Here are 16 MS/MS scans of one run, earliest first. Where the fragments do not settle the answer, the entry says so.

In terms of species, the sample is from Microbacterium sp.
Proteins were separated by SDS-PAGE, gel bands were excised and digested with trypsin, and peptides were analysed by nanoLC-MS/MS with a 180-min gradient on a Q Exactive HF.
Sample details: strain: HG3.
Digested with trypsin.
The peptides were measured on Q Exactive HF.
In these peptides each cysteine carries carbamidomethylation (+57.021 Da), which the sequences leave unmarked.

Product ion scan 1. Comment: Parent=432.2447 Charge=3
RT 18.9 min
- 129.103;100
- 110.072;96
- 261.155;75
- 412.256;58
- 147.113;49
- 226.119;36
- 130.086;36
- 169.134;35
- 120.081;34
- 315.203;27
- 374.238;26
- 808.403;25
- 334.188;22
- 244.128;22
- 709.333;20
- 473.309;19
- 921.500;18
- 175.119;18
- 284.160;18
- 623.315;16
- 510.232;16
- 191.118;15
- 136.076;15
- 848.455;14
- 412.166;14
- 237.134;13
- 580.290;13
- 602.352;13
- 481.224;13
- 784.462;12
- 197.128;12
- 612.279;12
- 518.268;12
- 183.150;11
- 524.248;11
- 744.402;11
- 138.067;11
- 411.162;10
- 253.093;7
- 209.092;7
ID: IPVHM[Oxidation]VEVINK, 0.99
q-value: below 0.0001 | Measured neutral mass: 1293.712 Da | Order not shown by the fragments: I1-H4, M5-V6
Assigned peaks: 110.07: imm(H), 129.10: y1-H2O, 130.09: y1-NH3, 147.11: y1, 183.15: a2, 244.13: y2-NH3, 261.16: y2, 334.19: internal PVH, 374.24: y3, 473.31: y4, 481.22: internal PVHM[Oxidation], 580.29: internal PVHM[Oxidation]V, 602.35: y5, 709.33: internal PVHM[Oxidation]VE, 784.46: y7-CH4SO, 848.46: y7

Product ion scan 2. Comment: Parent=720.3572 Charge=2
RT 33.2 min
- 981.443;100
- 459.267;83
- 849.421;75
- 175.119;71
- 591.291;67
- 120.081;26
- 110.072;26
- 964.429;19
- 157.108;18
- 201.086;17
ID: RFATDAGFDVANR, 0.90
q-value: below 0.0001 | Measured neutral mass: 1438.700 Da | Order not shown by the fragments: R1-D5, A6-D9, V10-N12
Assigned peaks: 120.08: imm(F), 157.11: y1-H2O, 175.12: y1, 459.27: y4, 591.29: b5, 849.42: y8, 981.44: b9

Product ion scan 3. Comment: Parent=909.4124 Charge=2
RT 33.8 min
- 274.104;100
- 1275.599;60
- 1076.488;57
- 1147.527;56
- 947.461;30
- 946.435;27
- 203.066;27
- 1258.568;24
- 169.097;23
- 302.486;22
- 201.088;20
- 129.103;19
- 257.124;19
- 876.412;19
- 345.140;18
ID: SDAAAQQAEAEAAEAEQK, 0.60
Measured neutral mass: 1816.810 Da
Assigned peaks: 129.10: y1-H2O, 203.07: b2, 274.10: b3, 345.14: b4, 946.44: y9

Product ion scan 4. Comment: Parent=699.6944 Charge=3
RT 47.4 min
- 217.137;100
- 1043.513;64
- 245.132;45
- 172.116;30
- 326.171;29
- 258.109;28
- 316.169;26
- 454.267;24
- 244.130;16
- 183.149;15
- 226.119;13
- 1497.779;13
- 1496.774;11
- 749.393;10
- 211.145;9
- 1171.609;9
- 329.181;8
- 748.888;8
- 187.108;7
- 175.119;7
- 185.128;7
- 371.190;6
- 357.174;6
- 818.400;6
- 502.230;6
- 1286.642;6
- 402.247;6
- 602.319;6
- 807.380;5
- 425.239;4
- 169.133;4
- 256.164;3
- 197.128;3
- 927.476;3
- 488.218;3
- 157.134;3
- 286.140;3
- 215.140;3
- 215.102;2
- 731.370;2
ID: MLAADVPLDKPQSEAELNR, 0.99
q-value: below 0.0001 | Measured neutral mass: 2096.061 Da | Order not shown by the fragments: M1-L2, A4-D5, P7-L8, P11-Q12, E14-E16, L17-N18
Assigned peaks: 157.13: internal LA-CO, 169.13: internal VP-CO, 175.12: y1, 183.15: internal PL-CO, 185.13: internal LA, 187.11: internal DV-CO, 197.13: internal VP, 211.15: internal PL, 215.10: internal DV, 217.14: a2, 226.12: internal PQ, 244.13: internal DK, 245.13: b2, 256.16: internal LAA, 258.11: internal AAD, 286.14: internal ADV, 316.17: b3, 326.17: internal PLD, 357.17: internal ELN, 371.19: internal LAAD, 402.25: y3, 425.24: internal DVPL, 454.27: internal PLDK, 502.23: b5, 731.37: y6, 748.89: y13^2, 749.39: y13^2 13C, 818.40: y7, 1043.51: y9, 1171.61: y10, 1286.64: y11, 1496.77: y13, 1497.78: y13 13C

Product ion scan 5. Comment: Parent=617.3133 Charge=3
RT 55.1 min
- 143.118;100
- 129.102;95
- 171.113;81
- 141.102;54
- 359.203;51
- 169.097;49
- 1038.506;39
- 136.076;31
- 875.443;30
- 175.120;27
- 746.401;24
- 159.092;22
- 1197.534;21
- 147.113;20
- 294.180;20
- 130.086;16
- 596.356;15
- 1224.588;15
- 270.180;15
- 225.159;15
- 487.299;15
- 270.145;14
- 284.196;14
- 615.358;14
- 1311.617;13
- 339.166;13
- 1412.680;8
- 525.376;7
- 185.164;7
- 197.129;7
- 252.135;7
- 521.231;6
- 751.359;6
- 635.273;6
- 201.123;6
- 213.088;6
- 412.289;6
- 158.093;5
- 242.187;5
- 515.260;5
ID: GIVPATSWYEMQKPSR, 0.70 / GLVPATSWYEMQKPSR, 0.30
Measured neutral mass: 1848.918 Da
Assigned peaks (best match): 136.08: imm(Y), 141.10: internal PA-CO, 143.12: a2, 158.09: y1-NH3, 159.09: imm(W), 169.10: internal PA, 171.11: b2, 175.12: y1, 197.13: internal VP, 242.19: a3, 252.14: internal PAT-H2O, 270.15: internal PAT, 270.18: b3, 359.20: y3, 487.30: y4, 615.36: y5, 746.40: y6, 875.44: y7, 1038.51: y8, 1224.59: y9, 1311.62: y10, 1412.68: y11

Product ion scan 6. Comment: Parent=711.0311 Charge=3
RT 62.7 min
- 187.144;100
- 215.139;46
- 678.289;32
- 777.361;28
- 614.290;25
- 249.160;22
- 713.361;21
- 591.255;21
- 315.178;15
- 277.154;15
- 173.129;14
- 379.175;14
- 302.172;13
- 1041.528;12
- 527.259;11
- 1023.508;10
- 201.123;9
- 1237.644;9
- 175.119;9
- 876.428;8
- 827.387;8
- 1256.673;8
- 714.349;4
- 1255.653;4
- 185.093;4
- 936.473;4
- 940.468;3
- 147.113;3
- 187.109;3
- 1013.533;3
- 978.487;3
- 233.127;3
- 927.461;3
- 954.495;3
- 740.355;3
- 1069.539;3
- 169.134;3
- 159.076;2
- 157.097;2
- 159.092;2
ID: TLSPEDREILTVVSPDM[Oxidation]GR, 0.99
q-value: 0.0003 | Measured neutral mass: 2130.071 Da | Order not shown by the fragments: T1-L2, P4-I9, L10-T11, P15-D16, M17-G18
Assigned peaks: 157.10: internal SP-CO, 173.13: internal LS-CO, 175.12: y1, 185.09: internal SP, 187.11: internal VS, 187.14: a2, 201.12: internal LS, 215.14: b2, 302.17: b3, 315.18: y3-CH4SO, 379.18: y3, 527.26: y5-CH4SO, 591.26: y5, 614.29: y6-CH4SO, 678.29: y6, 713.36: y7-CH4SO, 740.36: internal PEDREI, 777.36: y7, 876.43: y8, 1013.53: a9, 1023.51: b9-H2O, 1041.53: b9, 1237.64: b11-H2O, 1255.65: b11

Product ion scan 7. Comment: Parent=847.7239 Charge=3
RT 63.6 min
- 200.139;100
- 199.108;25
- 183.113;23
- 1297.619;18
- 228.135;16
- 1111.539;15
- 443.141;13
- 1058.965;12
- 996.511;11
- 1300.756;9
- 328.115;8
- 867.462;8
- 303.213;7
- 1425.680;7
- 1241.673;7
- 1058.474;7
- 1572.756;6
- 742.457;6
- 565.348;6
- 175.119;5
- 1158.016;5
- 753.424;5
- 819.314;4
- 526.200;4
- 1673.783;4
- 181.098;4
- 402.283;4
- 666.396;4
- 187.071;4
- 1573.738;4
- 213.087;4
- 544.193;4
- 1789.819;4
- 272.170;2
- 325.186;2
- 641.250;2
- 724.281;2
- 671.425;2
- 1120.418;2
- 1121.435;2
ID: NLPTPDDDTFQWDENSTYVRK, 0.99
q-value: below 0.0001 | Measured neutral mass: 2540.150 Da | Order not shown by the fragments: N1-L2, P5-D8, R20-K21
Assigned peaks: 181.10: internal PT-H2O, 199.11: internal PT, 200.14: a2, 213.09: internal PD, 228.14: b2, 303.21: y2, 325.19: b3, 328.12: internal PDD, 402.28: y3, 443.14: internal PDDD, 544.19: internal PDDDT, 565.35: y4, 666.40: y5, 753.42: y6, 867.46: y7, 996.51: y8, 1058.47: y17^2, 1111.54: y9, 1297.62: y10, 1425.68: y11, 1572.76: y12, 1673.78: y13

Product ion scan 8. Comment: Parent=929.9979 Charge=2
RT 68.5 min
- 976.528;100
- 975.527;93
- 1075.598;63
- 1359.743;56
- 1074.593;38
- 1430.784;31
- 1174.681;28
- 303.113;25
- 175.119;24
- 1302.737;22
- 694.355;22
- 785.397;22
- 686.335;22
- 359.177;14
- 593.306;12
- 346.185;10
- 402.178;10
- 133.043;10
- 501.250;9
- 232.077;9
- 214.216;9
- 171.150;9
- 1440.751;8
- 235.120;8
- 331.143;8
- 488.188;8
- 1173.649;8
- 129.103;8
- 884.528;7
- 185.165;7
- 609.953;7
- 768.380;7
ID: VVCAAGQVVPAITPSFSR, 0.90
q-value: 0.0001 | Measured neutral mass: 1857.981 Da | Order not shown by the fragments: V1-C3, G6-Q7, P10-I12, P14-S17
Assigned peaks: 133.04: imm(C(cam)), 171.15: a2, 175.12: y1, 303.11: internal CAA, 331.14: internal VCA, 359.18: b3, 402.18: internal VCAA, 501.25: b5, 593.31: y5, 686.34: b7, 694.36: y6, 768.38: b8-NH3, 785.40: b8, 975.53: y9, 976.53: y9 13C, 1074.59: y10, 1173.65: y11

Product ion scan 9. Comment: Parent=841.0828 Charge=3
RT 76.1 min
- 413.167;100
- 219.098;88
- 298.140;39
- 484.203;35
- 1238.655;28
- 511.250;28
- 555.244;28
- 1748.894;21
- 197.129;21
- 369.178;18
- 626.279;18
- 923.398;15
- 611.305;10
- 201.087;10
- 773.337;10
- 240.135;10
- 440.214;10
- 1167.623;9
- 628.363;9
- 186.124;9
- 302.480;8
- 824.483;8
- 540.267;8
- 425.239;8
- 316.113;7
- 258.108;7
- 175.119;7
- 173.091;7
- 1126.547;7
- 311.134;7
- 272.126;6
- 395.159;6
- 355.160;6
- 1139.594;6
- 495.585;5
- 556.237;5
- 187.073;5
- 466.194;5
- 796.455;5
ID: GKLSLEPVLDDAPAAEAAPAEDAAAE, 0.90
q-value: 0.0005 | Measured neutral mass: 2520.227 Da | Order not shown by the fragments: G1-K2, L3-E6, P7-V8, L9-D11, P13-A18, P19-A24, A25-E26
Assigned peaks: 186.12: b2, 201.09: y2-H2O, 219.10: y2, 240.14: internal APA, 258.11: internal DAA, 272.13: y3-H2O, 298.14: internal PAE, 316.11: internal AED, 355.16: internal DAPA, 369.18: internal PAAE, 413.17: internal PAED, 425.24: internal PVLD, 440.21: internal PAAEA, 484.20: internal PAEDA, 511.25: internal PAAEAA, 540.27: internal PVLDD, 611.31: internal PVLDDA, 628.36: b6, 773.34: y8, 824.48: b8, 1167.62: b11, 1238.66: b12, 1748.89: b18

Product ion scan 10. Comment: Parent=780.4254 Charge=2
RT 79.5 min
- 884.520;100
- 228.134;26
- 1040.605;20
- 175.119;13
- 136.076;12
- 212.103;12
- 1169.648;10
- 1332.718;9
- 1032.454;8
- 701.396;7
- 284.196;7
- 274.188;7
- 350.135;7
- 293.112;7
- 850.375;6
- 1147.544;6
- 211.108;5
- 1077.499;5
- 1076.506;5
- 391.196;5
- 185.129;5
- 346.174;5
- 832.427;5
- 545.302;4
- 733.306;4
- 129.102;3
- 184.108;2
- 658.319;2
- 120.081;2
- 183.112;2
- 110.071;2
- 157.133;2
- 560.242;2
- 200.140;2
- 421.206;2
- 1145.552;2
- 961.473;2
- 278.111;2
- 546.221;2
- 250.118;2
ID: LNYEGVPTGLLEVR, 0.90
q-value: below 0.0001 | Measured neutral mass: 1558.836 Da | Order not shown by the fragments: L1-N2, G5-V6, P7-E12
Assigned peaks: 136.08: imm(Y), 175.12: y1, 200.14: a2, 211.11: b2-NH3, 228.13: b2, 250.12: internal NY-CO, 274.19: y2, 278.11: internal NY, 284.20: internal GLL, 293.11: internal YE, 350.14: internal YEG, 391.20: b3, 560.24: b5-NH3, 658.32: b6-H2O, 884.52: y8, 1040.61: y10, 1169.65: y11, 1332.72: y12

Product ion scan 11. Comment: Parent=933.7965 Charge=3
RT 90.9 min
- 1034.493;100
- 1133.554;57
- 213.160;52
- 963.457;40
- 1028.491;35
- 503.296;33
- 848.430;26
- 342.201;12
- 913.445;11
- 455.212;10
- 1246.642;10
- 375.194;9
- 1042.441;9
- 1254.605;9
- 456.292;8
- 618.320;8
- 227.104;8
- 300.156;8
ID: IVEAAKADDDPELDALVADMVDKAER, 0.99
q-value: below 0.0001 | Measured neutral mass: 2798.368 Da | Order not shown by the fragments: I1-V2, A4-D9, P11-E12, L13-A15, M20-V21, A24-R26
Assigned peaks: 213.16: b2, 227.10: internal PE, 300.16: internal VEA, 342.20: b3, 375.19: y3, 455.21: internal DPEL, 503.30: y4, 618.32: y5, 848.43: y7, 913.45: b9, 963.46: y8, 1028.49: b10, 1034.49: y9, 1133.55: y10, 1246.64: y11, 1254.61: b12

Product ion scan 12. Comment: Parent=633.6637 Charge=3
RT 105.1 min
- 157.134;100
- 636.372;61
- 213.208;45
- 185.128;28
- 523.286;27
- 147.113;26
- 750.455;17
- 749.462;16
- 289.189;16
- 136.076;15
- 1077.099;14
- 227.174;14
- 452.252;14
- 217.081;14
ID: ALDSEGFTDTLLLAYAAK, 0.90
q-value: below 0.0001 | Measured neutral mass: 1897.969 Da | Order not shown by the fragments: A1-L2, D3-L11
Assigned peaks: 136.08: imm(Y), 147.11: y1, 157.13: a2, 185.13: b2, 217.08: internal SE, 227.17: internal LL, 289.19: y3, 452.25: y4, 523.29: y5, 636.37: y6, 749.46: y7

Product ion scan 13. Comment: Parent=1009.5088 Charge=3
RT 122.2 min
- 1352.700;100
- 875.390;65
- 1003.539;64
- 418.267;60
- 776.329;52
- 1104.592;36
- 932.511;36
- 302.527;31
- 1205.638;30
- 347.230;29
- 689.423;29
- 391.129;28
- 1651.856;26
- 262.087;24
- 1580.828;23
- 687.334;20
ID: M[Oxidation]NETAAAAVAGTATVADIFTTAQDTAVASLK, 0.90
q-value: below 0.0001 | Measured neutral mass: 3025.505 Da | Order not shown by the fragments: M1-N2, T4-A8, A10-V15, D17-I18, Q23-D24, T25-V27, S29-K31
Assigned peaks: 262.09: b2, 347.23: y3, 391.13: b3, 418.27: y4, 689.42: y7, 776.33: b8, 875.39: b9, 932.51: y9, 1003.54: y10, 1104.59: y11, 1205.64: y12, 1352.70: y13, 1580.83: y15, 1651.86: y16

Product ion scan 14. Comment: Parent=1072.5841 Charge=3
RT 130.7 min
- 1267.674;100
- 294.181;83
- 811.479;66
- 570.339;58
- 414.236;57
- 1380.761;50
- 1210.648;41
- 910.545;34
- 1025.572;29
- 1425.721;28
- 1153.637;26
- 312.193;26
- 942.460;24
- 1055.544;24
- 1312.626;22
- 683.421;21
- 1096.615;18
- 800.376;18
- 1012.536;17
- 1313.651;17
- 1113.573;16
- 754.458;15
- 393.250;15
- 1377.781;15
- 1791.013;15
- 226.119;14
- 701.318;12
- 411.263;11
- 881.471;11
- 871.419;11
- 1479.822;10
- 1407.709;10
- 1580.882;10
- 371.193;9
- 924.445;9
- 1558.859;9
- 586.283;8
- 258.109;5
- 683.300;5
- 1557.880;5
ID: AGGLTDADVAALGEALPLTVLGGGADVGAIRPGAGI, 0.99
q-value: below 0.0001 | Measured neutral mass: 3214.730 Da | Order not shown by the fragments: A1-A7, G13-A15, P17-L18, P32-I36
Assigned peaks: 226.12: internal PGA, 258.11: internal GEA, 294.18: internal PLT-H2O, 312.19: internal PLT, 371.19: internal ALGE, 411.26: internal PLTV, 414.24: y5, 570.34: y6, 586.28: b7, 683.30: b8-H2O, 683.42: y7, 701.32: b8, 754.46: y8, 800.38: b9, 811.48: y9, 871.42: b10, 910.55: y10, 924.45: b11-H2O, 942.46: b11, 1025.57: y11, 1055.54: b12, 1096.62: y12, 1153.64: y13, 1210.65: y14, 1267.67: y15, 1312.63: b15, 1380.76: y16, 1407.71: b16-H2O, 1425.72: b16, 1479.82: y17, 1580.88: y18, 1791.01: y20

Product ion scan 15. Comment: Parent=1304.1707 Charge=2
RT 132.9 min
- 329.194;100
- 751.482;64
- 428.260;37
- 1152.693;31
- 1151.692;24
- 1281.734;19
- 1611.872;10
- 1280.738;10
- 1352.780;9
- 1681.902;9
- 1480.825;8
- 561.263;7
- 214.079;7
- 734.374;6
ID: TSAFTAFAEAMQAEGPFVPLIVPGR, 0.90
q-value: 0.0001 | Measured neutral mass: 2606.327 Da | Order not shown by the fragments: T1-E9, A10-A13, G15-V18, P19-I21, P23-R25
Assigned peaks: 329.19: y3, 428.26: y4, 561.26: b6-H2O, 751.48: y7, 1151.69: y11, 1152.69: y11 13C, 1280.74: y12, 1681.90: y16

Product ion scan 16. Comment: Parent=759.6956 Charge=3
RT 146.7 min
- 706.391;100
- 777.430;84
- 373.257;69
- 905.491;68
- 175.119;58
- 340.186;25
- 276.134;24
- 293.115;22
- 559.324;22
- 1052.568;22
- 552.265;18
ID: FDYETPLEETFQAFADVVR, 0.90
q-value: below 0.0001 | Measured neutral mass: 2276.065 Da | Order not shown by the fragments: F1-T10, A15-D16
Assigned peaks: 175.12: y1, 276.13: internal FQ, 293.12: internal YE, 340.19: internal PLE, 373.26: y3, 559.32: y5, 706.39: y6, 777.43: y7, 905.49: y8, 1052.57: y9